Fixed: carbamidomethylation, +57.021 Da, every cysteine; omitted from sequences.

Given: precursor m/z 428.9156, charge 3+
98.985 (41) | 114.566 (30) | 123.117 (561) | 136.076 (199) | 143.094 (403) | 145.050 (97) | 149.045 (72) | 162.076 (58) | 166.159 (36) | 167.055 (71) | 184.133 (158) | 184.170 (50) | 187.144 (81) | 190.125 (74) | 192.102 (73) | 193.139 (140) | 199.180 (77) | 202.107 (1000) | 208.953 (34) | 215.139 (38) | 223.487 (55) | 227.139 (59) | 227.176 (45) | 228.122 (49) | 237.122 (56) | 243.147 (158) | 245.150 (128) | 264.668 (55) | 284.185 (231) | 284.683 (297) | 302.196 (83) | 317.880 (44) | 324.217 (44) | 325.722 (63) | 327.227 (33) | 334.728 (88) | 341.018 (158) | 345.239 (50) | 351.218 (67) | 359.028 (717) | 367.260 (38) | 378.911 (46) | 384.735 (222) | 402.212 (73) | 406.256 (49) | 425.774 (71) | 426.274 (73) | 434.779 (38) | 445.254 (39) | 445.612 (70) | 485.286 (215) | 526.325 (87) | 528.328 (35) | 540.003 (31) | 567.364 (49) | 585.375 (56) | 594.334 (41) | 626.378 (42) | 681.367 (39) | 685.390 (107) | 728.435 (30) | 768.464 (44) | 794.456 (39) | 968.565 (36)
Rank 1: YTILISPHVNK
Match probability: 90%
Also possible: none close
Molecular formula: C60H97N15O16 | Calculated mass: 1283.7238 Da | Precursor mass error: +0.9 ppm | Backbone bonds with an ion: 3 of 10
Interpreted peaks: Imm-Y 136.076, a2 237.122, y2-18 243.147, y5 594.334, y6 681.367, y7 794.456

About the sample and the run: Proteolysis: trypsin. MS/MS on Q Exactive HF-X, fragmentation by HCD.